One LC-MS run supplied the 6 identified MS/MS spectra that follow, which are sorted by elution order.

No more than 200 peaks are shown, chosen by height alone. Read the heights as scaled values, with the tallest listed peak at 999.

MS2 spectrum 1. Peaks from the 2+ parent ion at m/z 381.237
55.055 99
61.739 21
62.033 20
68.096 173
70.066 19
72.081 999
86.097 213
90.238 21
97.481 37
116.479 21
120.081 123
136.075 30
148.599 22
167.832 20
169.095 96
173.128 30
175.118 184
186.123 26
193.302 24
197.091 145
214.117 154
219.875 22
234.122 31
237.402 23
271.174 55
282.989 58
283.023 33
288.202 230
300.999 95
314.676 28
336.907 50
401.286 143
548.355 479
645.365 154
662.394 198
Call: GGVFILR
Assignment confidence: probable, 95%
What each peak is: 72.081 (imm(V)); 86.097 (imm(L/I)); 120.081 (imm(F)); 175.118 (y1); 186.123 (a3); 214.117 (b3); 271.174 (y2-NH3); 288.202 (y2); 401.286 (y3); 548.355 (y4)

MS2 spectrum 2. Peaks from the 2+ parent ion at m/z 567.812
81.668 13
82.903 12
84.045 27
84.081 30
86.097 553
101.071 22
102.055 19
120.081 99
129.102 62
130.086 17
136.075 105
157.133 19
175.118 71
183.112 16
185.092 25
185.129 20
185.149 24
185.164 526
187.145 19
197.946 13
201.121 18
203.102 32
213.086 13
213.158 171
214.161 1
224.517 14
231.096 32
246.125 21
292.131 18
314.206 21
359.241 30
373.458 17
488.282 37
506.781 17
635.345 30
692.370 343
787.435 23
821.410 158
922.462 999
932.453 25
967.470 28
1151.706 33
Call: VITEGFELAR
Assignment confidence: secure, 99%
What each peak is: 84.045 (imm(E-H2O)); 86.097 (imm(L/I)); 102.055 (imm(E)); 120.081 (imm(F)); 157.133 (int LA-CO); 175.118 (y1); 185.129 (int LA); 185.164 (a2); 203.102 (int TE-CO); 213.086 (int TE-H2O); 213.158 (b2); 214.161 (b2 M+1); 231.096 (int TE); 314.206 (b3); 359.241 (y3); 488.282 (y4); 635.345 (y5); 692.370 (y6); 821.410 (y7); 922.462 (y8)

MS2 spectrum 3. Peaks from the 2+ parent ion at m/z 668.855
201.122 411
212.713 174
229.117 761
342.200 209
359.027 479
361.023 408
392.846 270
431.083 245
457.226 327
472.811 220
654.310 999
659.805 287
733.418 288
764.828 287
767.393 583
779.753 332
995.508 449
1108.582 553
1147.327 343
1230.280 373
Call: EVIDLITASM[+15.9949]TK
Assignment confidence: probable, 90%
What each peak is: 201.122 (a2); 229.117 (b2); 342.200 (b3); 457.226 (b4); 654.310 (y6); 767.393 (y7); 995.508 (y9); 1108.582 (y10)

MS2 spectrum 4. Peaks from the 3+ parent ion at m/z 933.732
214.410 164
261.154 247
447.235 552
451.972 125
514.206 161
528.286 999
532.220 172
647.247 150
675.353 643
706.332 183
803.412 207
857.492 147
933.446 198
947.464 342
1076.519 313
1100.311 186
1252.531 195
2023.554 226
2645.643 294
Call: TGGGC[+57.0215]VDSGNNC[+57.0215]SDQTLEIQC[+57.0215]VWNK
Assignment confidence: probable, 90%
What each peak is: 261.154 (y2); 447.235 (y3); 514.206 (b6-H2O); 532.220 (b6); 647.247 (b7); 706.332 (y5); 947.464 (y7); 1076.519 (y8)

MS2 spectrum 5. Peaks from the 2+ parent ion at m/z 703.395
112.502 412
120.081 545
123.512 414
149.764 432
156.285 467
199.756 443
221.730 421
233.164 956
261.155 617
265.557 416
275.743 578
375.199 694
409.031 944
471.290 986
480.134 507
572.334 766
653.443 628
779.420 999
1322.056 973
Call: IFNAFQLTPINK
Assignment confidence: probable, 90%
What each peak is: 120.081 (imm(F)); 233.164 (a2); 261.155 (b2); 375.199 (b3); 471.290 (y4); 572.334 (y5)

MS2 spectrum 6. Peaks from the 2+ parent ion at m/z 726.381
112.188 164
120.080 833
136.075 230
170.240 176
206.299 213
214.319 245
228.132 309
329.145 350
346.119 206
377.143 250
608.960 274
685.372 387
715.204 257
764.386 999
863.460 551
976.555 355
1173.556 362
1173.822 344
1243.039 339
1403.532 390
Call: VNDFIVFLNENK
Assignment confidence: probable, 90%
What each peak is: 120.080 (imm(F)); 228.132 (int LN); 329.145 (b3); 377.143 (int NDF); 764.386 (y6); 863.460 (y7); 976.555 (y8)

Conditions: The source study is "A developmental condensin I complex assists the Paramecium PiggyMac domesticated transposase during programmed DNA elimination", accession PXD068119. Derived from Paramecium tetraurelia. Proteins were cut into peptides with trypsin. The measurements were made on timsTOF Pro 2.